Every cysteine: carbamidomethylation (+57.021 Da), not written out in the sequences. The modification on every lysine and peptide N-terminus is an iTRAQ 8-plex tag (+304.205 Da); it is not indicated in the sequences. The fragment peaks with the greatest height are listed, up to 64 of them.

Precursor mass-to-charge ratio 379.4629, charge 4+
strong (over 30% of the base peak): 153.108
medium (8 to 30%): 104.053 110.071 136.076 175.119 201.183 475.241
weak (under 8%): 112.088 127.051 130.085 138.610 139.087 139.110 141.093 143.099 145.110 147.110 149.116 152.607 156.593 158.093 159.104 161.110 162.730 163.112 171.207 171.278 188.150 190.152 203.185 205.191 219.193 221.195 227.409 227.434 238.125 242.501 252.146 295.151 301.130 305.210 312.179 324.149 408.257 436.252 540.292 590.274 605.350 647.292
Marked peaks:
175.119,y1
312.179,y2
156.593,y2(2+)
475.241,y3
238.125,y3(2+)
590.274,y4
647.292,y5
324.149,y5(2+)
436.252,b1
158.093,y1-NH3
295.151,y2-NH3
408.257,a1
104.053,Imm-M
110.071,Imm-H
112.088,Imm-R-NH3
136.076,Imm-Y
ID: MKGDYHR
How sure: very high, 99%
Formula: C52[13C]14H107N19[15N]2O17S | Precursor error: -4.0 ppm | Explained intensity: 39% | Bond coverage: 6 of 6 | Precursor neutral mass: 1513.822 Da

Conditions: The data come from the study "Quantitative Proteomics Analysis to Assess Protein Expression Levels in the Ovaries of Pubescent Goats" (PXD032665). Organism(s): Capra hircus. Experimental condition: strain: Anhui white goat; material: ovary; itraq mix: prepubertal and pubertal ovaries. Enzyme used for proteolysis: trypsin. Tandem mass spectra were obtained on Q Exactive HF.